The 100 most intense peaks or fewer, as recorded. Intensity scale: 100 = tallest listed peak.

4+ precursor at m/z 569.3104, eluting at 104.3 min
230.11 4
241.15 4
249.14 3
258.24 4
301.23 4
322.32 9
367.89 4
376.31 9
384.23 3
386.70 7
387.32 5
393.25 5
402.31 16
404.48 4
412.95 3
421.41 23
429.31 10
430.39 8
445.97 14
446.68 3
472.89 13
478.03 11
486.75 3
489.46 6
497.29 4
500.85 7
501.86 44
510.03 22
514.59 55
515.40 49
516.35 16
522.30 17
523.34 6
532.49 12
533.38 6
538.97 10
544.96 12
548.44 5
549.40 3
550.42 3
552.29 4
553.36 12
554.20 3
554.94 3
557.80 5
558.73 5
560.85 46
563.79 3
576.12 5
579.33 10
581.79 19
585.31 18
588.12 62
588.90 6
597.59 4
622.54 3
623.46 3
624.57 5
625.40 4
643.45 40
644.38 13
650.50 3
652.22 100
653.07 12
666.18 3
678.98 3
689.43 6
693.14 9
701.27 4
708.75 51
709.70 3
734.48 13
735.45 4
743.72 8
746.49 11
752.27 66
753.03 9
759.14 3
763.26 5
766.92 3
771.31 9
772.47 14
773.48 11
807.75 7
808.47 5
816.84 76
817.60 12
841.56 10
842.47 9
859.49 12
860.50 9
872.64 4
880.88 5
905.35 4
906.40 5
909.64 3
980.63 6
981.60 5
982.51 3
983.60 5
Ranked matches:
#1 (+229.16)-ATLQESLQFHRPDFISR | 99%
Modifications: a TMT 6/10/11-plex tag on the N-terminus
Chemical formula: C99[13C]4H161N28[15N]O29
Bond coverage: 10 of 16
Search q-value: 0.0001
From protein: Centrosome-associated protein ALMS1 (ALMS1, Q8TCU4)
Protein positions: 4035-4051
Precursor neutral mass: 2273.212 Da
Order taken from the database: L3-Q4, F9-H10, P12-D13, F14-R17
Peak identities: 522.30 -> y4 | 734.48 -> y6 | 445.97 -> y7^2+ | 588.12 -> y9^2+ | 652.22 -> y10^2+ | 708.75 -> y11^2+ | 472.89 -> y11^3+ | 752.27 -> y12^2+ | 501.86 -> y12^3+ | 816.84 -> y13^2+ | 544.96 -> y13^3+ | 301.23 -> b1 | 402.31 -> b2 | 643.45 -> b4 | 772.47 -> b5 | 859.49 -> b6 | 693.14 -> b10^2+ | 771.31 -> b11^2+ | 585.31 -> b13^3+ | 841.56 -> b6-H2O | 514.59 -> y8^2+ or b11^3+ | 523.34 -> y4 M+1 | 644.38 -> b4 M+1 | 735.45 -> y6 M+1 | 860.50 -> b6 M+1

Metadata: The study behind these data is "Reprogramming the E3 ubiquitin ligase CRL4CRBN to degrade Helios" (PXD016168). Sample: Homo sapiens. Conditions of this sample: run type: fraction series; strain: Jurkat; material: cells; health: T-cell acute lymphoblastic leukemia cell line; time: 4 hours; tmt channels: vehicle (DMSO) x3, ALV1 1 µM, ALV2 1 µM; fraction: 14. Protein digestion was performed with trypsin. Instrument: Orbitrap Fusion Lumos; fragmentation: CID. Fragment tolerance: 0.5 m/z.